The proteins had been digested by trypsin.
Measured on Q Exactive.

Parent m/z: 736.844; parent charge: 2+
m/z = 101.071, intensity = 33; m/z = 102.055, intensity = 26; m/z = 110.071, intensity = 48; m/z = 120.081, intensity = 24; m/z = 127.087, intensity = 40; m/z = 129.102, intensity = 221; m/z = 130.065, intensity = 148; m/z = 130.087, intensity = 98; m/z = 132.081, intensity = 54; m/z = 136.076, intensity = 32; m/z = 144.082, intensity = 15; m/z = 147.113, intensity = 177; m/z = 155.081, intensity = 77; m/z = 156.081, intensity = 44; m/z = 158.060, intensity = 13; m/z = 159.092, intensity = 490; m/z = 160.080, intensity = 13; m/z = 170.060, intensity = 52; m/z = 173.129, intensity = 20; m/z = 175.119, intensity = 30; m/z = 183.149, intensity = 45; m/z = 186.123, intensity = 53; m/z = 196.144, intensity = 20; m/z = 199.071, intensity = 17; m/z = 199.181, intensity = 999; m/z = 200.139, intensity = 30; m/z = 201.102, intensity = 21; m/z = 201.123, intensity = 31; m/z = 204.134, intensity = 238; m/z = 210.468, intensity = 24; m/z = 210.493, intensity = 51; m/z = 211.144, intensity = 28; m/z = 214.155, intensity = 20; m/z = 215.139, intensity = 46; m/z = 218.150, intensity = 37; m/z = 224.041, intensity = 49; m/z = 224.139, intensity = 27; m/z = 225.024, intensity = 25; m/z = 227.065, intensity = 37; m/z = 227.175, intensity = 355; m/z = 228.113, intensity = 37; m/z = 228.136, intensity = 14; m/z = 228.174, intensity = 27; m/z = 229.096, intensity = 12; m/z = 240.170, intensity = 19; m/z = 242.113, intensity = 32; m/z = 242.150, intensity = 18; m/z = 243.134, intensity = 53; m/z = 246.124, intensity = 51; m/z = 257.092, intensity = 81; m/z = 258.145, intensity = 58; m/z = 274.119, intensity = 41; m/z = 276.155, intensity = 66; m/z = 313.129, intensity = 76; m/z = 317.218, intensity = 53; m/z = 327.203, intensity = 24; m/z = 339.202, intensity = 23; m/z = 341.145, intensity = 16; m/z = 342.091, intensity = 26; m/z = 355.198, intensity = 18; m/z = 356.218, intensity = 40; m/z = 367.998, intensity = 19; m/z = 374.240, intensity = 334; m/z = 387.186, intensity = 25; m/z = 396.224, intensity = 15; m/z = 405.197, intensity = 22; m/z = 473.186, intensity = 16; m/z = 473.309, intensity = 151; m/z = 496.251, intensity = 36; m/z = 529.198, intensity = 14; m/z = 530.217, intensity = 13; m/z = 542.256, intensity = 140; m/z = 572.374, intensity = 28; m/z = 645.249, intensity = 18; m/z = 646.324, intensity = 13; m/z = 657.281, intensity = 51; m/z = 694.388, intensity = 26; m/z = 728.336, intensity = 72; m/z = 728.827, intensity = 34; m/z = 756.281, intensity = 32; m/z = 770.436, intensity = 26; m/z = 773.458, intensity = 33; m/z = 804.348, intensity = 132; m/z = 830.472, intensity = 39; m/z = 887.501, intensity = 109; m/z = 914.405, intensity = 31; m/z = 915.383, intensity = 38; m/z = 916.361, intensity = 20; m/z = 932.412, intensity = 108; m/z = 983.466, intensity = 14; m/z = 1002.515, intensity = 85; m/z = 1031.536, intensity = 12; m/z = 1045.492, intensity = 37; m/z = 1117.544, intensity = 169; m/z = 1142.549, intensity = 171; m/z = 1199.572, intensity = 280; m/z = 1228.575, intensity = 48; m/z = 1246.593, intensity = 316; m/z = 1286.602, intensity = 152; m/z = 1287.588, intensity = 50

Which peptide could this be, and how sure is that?
WSGPLQFDHEEK - high, 99%

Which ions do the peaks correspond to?
159.092 = imm W, 1199.572 = y10, 129.102 = y1-H2O, 147.113 = y1, 1142.549 = y9, 1286.602 = y11, 542.256 = y4, 804.348 = y6, 932.412 = y7, 130.087 = y1-NH3, 313.129 = b3-H2O, 728.336 = p-NH3++, 276.155 = y2, 258.145 = y2-H2O, 657.281 = y5, 246.124 = a2, 110.071 = imm H, 274.119 = b2, 915.383 = y7-NH3, 1045.492 = y8, 101.071 = imm Q, 242.113 = int SGP, 914.405 = b8-NH3, 102.055 = imm E, 387.186 = y3-H2O, 120.081 = imm F, 339.202 = int PLQ, 405.197 = y3, 355.198 = int SGPL, 396.224 = int GPLQ

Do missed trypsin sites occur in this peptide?
No missed cleavages.

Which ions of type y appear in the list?
y1, y2, y3, y4, y5, y6, y7, y8, y9, y10 and y11.

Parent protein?
Isochorismate synthase DhbC (dhbC, P45744), residues 97 to 108.

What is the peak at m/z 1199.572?
m/z 1199.572 = y10; the last 10 residues (GPLQFDHEEK), charge 1+.